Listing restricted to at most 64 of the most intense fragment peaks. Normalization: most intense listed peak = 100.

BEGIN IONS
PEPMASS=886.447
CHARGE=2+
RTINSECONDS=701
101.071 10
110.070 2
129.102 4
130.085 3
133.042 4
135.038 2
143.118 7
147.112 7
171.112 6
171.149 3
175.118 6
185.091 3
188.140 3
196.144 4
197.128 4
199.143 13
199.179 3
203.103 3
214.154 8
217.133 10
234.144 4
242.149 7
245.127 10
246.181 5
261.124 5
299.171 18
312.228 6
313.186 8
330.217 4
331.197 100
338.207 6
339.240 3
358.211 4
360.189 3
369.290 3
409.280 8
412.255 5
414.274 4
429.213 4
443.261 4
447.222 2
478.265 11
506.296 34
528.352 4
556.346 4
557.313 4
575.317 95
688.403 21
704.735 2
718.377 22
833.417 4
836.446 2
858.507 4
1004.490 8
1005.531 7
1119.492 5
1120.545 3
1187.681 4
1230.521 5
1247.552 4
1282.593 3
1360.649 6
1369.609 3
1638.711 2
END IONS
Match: GLQLLQDGNDPDPYVK - firm, 99%
PTMs: none
Chemical formula: C78H122N20O27
Calculated monoisotopic mass: 1770.8788 Da
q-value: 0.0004
Precursor neutral mass: 1770.879 Da
Residues whose order the peaks leave open: G1-L2, D7-D10, P11-D12, P13-Y14
Peak assignments:
| m/z | ion |
|---|---|
| 147.112 | y1+ |
| 246.181 | y2+ |
| 506.296 | y4+ |
| 718.377 | y6+ |
| 1119.492 | y10+ |
| 1247.552 | y11+ |
| 171.112 | b2+ |
| 299.171 | b3+ |
| 412.255 | b4+ |
| 129.102 | y1-H2O+ |
| 130.085 | y1-NH3+ |
| 1230.521 | y11-NH3+ |
| 143.118 | a2+ |
| 360.189 | internal PYV |
| 101.071 | imm. Q |

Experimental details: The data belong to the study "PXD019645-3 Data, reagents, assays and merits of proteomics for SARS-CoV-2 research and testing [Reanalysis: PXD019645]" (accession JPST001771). Sample details: material: cells. Proteolysis was carried out with trypsin. The measurements were made on Orbitrap Fusion Lumos.